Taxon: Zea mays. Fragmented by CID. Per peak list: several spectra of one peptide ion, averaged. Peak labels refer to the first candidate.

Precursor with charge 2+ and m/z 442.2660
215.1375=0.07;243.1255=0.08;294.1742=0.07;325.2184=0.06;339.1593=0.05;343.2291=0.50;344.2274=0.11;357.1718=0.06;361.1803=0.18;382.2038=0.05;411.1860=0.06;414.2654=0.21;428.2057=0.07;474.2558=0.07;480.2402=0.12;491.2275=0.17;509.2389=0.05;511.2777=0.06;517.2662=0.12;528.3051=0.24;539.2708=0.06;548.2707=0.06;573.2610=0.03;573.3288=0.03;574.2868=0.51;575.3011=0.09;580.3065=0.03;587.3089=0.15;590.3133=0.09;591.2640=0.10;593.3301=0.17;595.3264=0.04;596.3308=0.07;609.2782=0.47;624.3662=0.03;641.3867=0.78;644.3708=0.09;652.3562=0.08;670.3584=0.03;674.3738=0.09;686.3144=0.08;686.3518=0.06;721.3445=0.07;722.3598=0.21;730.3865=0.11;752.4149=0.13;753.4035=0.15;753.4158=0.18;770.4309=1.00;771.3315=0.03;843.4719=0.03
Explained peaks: 343.2291 is y3, 414.2654 is y4, 528.3051 is y5, 641.3867 is y6, 770.4309 is y7, 325.2184 is y3-H2O, 511.2777 is y5-NH3, 624.3662 is y6-NH3, 752.4149 is y7-H2O, 753.4035 is y7-NH3, 215.1375 is a2, 243.1255 is int EL, 339.1593 is int ELN-H2O, 357.1718 is int ELN, 382.2038 is int NAPV, 428.2057 is int ELNA, 344.2274 is y3 13C
First choice: IELNAPVK
Chance of being right: 0.99
Chemical formula: C40H70N10O12
Explained intensity: 49%
Bonds covered: 5 of 7
Order not fixed by the main ion series: P6-K8